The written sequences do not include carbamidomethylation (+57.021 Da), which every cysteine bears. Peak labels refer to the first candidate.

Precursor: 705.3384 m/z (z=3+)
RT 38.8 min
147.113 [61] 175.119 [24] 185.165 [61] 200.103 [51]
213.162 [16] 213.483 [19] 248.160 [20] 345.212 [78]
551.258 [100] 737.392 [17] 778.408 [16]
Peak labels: 147.11 -> y(1), 248.16 -> y(2), 345.21 -> y(3), 551.26 -> b(5)
Rank 1: (pyro)-QARPDYRPDVQEAMEPTK
Match probability: 60%
Alternatives: other [40%]
Observed mass: 2112.993 Da

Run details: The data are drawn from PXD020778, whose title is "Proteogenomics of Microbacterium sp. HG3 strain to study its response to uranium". The specimen is from Microbacterium sp. The sample: strain: HG3. Proteins were digested with trypsin. Acquisition was done on Q Exactive HF.